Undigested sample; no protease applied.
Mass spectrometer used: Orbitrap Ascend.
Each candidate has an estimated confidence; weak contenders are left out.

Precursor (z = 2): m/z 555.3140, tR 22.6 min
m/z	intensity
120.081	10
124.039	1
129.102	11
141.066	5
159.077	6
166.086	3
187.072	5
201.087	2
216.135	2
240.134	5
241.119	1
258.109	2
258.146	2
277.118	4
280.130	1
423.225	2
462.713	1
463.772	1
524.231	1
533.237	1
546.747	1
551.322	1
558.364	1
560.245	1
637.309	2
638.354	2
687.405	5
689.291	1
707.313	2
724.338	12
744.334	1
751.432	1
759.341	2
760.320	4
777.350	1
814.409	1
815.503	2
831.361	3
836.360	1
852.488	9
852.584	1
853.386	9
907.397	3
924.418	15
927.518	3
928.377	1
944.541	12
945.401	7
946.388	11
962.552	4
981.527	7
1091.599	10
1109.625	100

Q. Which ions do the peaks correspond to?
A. 166.086 (y1+) | 423.225 (y3+) | 551.322 (y4+) | 638.354 (y5+) | 751.432 (y6+) | 852.488 (y7+) | 981.527 (y8+) | 258.146 (b2+) | 687.405 (b6+) | 815.503 (b7+) | 944.541 (b8+) | 277.118 (y2-H2O+) | 240.134 (b2-H2O+) | 241.119 (b2-NH3+) | 927.518 (b8-NH3+) | 463.772 (b8-H2O++) | 1109.625 (parent+) | 120.081 (F immonium)

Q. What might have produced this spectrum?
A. KETISKKEF - 99%
Probably co-isolated: GEAESRNSNF, charge 2, m/z 555.74; its peaks: 187.072 (b2+) | 258.109 (b3+) | 280.130 (y2+) | 637.309 (y5+) | 724.338 (y6+) | 744.334 (b7+) | 831.361 (b8+) | 853.386 (y7+) | 924.418 (y8+) | 945.401 (b9+)